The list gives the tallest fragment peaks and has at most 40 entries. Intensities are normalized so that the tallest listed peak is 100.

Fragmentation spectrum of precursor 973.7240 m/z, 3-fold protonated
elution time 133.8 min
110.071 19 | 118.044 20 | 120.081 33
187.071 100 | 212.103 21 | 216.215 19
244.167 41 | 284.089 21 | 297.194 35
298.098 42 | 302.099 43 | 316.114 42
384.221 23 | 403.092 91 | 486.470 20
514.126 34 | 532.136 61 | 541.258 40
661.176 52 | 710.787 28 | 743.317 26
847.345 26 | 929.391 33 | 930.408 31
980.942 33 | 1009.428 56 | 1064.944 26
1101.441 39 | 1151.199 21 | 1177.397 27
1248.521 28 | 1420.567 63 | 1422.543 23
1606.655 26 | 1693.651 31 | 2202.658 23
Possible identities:
1. C[Pyro-carbamidomethyl]SDGEELQGPGLSWGDFGDWSDHC[Carbamidomethyl]PK (fair, 70%)
Observed mass: 2918.150 Da
Fragment matches:
110.071 → immonium H
120.081 → immonium F
187.071 → internal GE
212.103 → internal GPG
244.167 → y2+
284.089 → internal DGE-H2O
298.098 → internal HC[Carbamidomethyl]
302.099 → internal DGE
316.114 → internal GEE
403.092 → b4+
514.126 → b5-H2O+
532.136 → b5+
541.258 → y4+
661.176 → b6+
710.787 → y12++
743.317 → y6+
847.345 → y14++
929.391 → y7+
1009.428 → y18++
1064.944 → y19-NH3++
1101.441 → y9+
1248.521 → y10+
1420.567 → y12+
1606.655 → y13+
1693.651 → y14+

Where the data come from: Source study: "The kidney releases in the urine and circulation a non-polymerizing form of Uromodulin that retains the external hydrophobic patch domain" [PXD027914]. This sample is of Homo sapiens origin. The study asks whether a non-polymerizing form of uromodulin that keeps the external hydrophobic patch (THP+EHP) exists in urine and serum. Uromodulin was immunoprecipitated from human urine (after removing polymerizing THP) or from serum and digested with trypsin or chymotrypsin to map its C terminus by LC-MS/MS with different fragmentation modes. Sample details: material: urine; method: Orbitrap Exploris 480, FAIMS 3 compensation voltages, 180 min gradient. The digestion used trypsin. For these spectra the fragmentation method was HCD.